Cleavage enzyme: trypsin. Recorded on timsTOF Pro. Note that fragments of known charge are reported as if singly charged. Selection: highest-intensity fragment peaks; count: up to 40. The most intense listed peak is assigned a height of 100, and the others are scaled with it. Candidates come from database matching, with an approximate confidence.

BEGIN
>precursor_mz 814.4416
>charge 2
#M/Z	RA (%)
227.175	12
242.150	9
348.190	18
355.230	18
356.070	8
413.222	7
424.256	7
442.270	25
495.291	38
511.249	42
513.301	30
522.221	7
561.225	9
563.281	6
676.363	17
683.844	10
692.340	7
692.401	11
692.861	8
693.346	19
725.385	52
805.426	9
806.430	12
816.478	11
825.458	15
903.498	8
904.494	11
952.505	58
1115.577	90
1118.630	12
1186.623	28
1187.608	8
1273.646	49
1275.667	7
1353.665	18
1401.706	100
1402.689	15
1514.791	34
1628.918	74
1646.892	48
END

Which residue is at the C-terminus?
It is lysine (K).

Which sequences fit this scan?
{"LIQSAYQVK(hib)YNSK": 0.90}

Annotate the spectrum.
[(348.19, "y3"), (511.25, "y4"), (725.39, "y5"), (952.51, "y7"), (1115.58, "y8"), (1186.62, "y9"), (1273.65, "y10"), (1401.71, "y11"), (1514.79, "y12"), (227.18, "b2"), (355.23, "b3"), (442.27, "b4"), (513.30, "b5"), (676.36, "b6"), (903.50, "b8"), (806.43, "y6-H2O"), (692.34, "y11-H2O++"), (424.26, "b4-H2O"), (495.29, "b5-H2O"), (805.43, "parent-H2O++"), (242.15, "internal IQ")]

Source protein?
Ecotropic viral integration site 5 protein (Evi5, P97366), residues 394 to 406.

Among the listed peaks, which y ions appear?
y3, y4, y5, y7, y8, y9, y10, y11 and y12.

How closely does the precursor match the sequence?
The computed m/z is 814.4381; the error is therefore +4.3 ppm.

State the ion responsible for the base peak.
The peak at m/z 1401.706 belongs to y11, i.e. the last 11 residues (QSAYQVKYNSK), charge 1+.